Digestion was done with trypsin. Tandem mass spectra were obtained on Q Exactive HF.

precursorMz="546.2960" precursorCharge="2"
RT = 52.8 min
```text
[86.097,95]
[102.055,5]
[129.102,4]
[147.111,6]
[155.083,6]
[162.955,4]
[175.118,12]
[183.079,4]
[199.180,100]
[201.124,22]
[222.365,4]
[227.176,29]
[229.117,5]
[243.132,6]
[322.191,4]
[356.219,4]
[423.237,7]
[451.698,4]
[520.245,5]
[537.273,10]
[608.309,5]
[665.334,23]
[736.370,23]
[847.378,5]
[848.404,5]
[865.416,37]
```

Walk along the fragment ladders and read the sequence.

The precursor ion at m/z 546.2960 carries charge 2+, so its neutral mass is 1090.577 Da.

The y ladder begins at 19.018 (water plus a proton) and is read from the C-terminus:
y1 175.118: +156.100 = R
y2 322.191: +147.073 = F
y3 423.237: +101.046 = T
y4 537.273: +114.036 = N
y5 608.309: +71.036 = A
y6 665.334: +57.025 = G
y7 736.370: +71.036 = A
y8 865.416: +129.046 = E
What is left from the last y ion to MH+: 226.17 = tentatively L/I + L/I

b fragments, read from the N-terminus, starting with one proton (1.007):
b2 227.176: +226.169 = tentatively L/I + L/I
b3 356.219: +129.043 = E

That gives (226.169 Da)EAGANTFR; these steps do not settle the rest.

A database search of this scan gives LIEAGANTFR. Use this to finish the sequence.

226.169 = LI (calculated 226.168)
The whole peptide comes to 1090.577 Da, against 1090.577 measured.

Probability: 99%
Matched peaks: {"Imm-L/I": 86.097, "Imm-E": 102.055, "y(1)": 175.118, "a(2)": 199.180, "b(2)": 227.176, "internal IE": 243.132, "y(2)": 322.191, "b(3)": 356.219, "y(3)": 423.237, "y(4)-17": 520.245, "y(4)": 537.273, "y(5)": 608.309, "y(6)": 665.334, "y(7)": 736.370, "y(8)-17": 848.404, "y(8)": 865.416}